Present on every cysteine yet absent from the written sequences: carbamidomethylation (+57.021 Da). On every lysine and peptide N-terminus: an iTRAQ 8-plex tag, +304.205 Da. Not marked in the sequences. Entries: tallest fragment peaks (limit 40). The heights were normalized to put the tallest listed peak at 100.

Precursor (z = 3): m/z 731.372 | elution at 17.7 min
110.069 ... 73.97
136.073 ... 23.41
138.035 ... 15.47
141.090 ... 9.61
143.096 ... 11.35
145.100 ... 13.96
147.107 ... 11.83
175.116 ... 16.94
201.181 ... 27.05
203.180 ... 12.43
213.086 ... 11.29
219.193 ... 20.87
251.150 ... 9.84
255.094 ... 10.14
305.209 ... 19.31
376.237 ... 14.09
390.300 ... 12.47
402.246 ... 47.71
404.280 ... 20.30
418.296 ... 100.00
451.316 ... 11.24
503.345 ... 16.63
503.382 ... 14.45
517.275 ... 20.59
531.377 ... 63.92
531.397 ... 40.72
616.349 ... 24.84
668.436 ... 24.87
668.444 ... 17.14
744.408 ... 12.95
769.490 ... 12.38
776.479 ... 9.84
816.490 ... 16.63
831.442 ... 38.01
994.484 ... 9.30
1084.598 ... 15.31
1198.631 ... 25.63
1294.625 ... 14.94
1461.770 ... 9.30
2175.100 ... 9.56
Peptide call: LLHTEGENYSQVDLNR
Match confidence: high, 99%
Not ruled out: none
Monoisotopic mass: 2191.1176 Da; Share of listed intensity explained: 65%; Cleavages seen: 13 of 15; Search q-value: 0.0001; Neutral mass: 2191.094 Da; Order not shown by the fragments: G6-E7, L14-N15
Peak annotations: 110.07 imm. H, 136.07 imm. Y, 175.12 y1, 251.15 internal LH, 376.24 b4-H2O++, 390.30 a1, 402.25 y3, 418.30 b1, 503.38 a2, 517.28 y4, 531.38 b2, 616.35 y5, 668.44 b3, 744.41 y6, 769.49 b4, 831.44 y7, 994.48 y8, 1084.60 b7, 1198.63 b8, 1294.63 y11

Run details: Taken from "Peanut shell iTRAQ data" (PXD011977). The sample comes from Arachis hypogaea. Recorded for this sample: run type: fraction series; material: shell; extract: high-pH reversed-phase peptide fraction; itraq channels: mixed treatment conditions. The sample was digested using trypsin. The instrument in this experiment was TripleTOF 5600.